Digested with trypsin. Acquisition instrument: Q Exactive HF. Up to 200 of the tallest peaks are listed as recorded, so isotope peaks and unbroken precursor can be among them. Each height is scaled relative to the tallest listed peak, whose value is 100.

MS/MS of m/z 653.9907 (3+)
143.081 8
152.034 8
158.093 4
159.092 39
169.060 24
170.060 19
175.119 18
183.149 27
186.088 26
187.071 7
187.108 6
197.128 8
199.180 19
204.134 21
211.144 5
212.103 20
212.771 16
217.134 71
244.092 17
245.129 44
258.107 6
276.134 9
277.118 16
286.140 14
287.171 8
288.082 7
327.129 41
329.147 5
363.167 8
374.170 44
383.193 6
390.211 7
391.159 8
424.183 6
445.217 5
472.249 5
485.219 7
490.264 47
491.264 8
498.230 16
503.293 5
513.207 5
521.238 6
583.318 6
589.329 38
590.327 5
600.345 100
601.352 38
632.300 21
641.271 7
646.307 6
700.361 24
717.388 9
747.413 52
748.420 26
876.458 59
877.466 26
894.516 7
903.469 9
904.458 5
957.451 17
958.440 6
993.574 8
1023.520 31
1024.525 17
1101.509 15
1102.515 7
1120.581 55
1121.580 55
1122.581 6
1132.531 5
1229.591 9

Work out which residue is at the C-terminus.
The residue is lysine (K).

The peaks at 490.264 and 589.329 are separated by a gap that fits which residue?
Between the peaks lies a gap of 99.065, matching valine (V), for which the residue mass is 99.068.

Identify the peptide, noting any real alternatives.
AAVDAGFVPNDWQVGQTGK (99%)

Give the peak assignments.
y2 = 204.134; y5 = 490.264; y6 = 589.329; y7 = 717.388; y8 = 903.469; y10 = 1132.531; y11 = 1229.591; b2 = 143.081; b7 = 632.300; y2-NH3 = 187.108; y3-H2O = 287.171; y5-H2O = 472.249; y7-NH3 = 700.361; internal DAG = 244.092; internal AGF = 276.134; internal AVD = 286.140; internal PND = 327.129; internal DAGF = 391.159; internal PNDW = 513.207; internal PNDWQ = 641.271; immonium W = 159.092; y5 13C = 491.264

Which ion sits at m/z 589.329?
Ion: y6. m/z: 589.329. Corresponds to the last 6 residues (VGQTGK), charge 1+.

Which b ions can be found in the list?
b2 and b7.

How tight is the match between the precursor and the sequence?
Referenced to the computed m/z of 653.9902, the error is +0.8 ppm.

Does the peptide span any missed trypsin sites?
None.